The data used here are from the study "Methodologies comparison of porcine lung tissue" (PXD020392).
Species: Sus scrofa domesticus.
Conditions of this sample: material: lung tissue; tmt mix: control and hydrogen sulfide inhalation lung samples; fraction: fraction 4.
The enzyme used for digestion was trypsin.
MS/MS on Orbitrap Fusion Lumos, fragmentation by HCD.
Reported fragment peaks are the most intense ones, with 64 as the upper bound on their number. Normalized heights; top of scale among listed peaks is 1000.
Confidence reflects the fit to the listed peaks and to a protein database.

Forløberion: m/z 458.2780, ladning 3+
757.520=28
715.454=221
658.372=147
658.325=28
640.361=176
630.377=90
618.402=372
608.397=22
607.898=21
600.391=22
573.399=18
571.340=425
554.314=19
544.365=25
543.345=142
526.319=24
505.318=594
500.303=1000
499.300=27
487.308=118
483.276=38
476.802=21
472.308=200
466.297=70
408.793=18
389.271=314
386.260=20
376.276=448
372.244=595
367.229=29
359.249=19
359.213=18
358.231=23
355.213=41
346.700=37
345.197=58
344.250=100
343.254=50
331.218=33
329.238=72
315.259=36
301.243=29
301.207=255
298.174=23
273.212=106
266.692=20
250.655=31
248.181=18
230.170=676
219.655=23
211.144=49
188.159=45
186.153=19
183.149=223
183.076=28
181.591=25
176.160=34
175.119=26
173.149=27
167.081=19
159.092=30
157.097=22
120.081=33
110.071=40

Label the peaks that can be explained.
500.303 (b3+) | 230.170 (intact tag) | 372.244 (b2+) | 505.318 (y2+) | 376.276 (y1+) | 571.340 (b4+) | 618.402 (y3+) | 301.207 (b1+) | 183.149 (internal PL-CO) | 715.454 (y4+) | 472.308 (a3+) | 640.361 (b5-H2O+) | 658.372 (b5+) | 543.345 (a4+) | 487.308 (y2-H2O+) | 273.212 (a1+) | 344.250 (a2+) | 630.377 (a5+) | 211.144 (internal PL) | 483.276 (b3-NH3+) | 298.174 (internal SPL) | 358.231 (y4++) | 600.391 (y3-H2O+) | 359.249 (y1-NH3+) | 554.314 (b4-NH3+)

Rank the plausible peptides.
[TMT6plex]-AAQASPLEK[TMT6plex] (confidence 99%)

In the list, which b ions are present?
b1, b2, b3, b4 and b5.

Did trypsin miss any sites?
No missed sites.

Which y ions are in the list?
y1, y2, y3 and y4.

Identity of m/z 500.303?
Ion: b3+. m/z: 500.303. Corresponds to the first 3 residues (AAQ), charge 1+.